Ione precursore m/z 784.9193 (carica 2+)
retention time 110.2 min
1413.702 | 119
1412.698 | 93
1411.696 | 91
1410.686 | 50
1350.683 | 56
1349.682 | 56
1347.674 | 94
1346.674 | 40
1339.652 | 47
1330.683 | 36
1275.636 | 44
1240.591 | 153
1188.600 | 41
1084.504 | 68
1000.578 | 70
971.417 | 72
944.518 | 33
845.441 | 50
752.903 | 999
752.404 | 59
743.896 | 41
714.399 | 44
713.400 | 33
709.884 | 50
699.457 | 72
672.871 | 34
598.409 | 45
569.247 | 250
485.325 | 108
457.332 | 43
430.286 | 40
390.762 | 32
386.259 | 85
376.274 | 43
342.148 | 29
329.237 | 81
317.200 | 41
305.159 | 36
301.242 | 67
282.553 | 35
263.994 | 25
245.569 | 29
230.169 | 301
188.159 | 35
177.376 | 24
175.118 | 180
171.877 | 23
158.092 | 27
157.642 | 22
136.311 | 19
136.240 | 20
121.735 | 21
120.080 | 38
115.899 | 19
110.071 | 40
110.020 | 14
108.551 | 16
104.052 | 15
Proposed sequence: (tmt)-VGVLTVSDSC(cam)FR (0.99)
Precursor mass error: +0.6 ppm | Explained intensity: 39% | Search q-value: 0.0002 | Protein: MoaB/Mog domain-containing protein (GPHN, A0ABI8A6I7) | Residues: 17-28 | Protein's organism: Felis catus | Measured neutral mass: 1567.824 Da | Order not fixed by the main ion series: V6-D8, S9-F11
Fragment assignments: whole tag at 230.169 | y4 at 569.247 | y1 at 175.118 | y11 at 1240.591 | b3 at 485.325 | b2 at 386.259 | b1 at 329.237 | y8 at 971.417 | b5 at 699.457 | b8 at 1000.578 | y9 at 1084.504 | a1 at 301.242 | b4 at 598.409 | a3 at 457.332 | immonium F at 120.080 | y2-NH3 at 305.159 | y1-NH3 at 158.092

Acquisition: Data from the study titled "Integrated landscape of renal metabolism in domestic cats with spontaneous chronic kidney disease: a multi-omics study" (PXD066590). The sample derives from Felis catus. Conditions of this sample: material: kidney cortex. Protease: trypsin. MS/MS acquired on Orbitrap Fusion Lumos.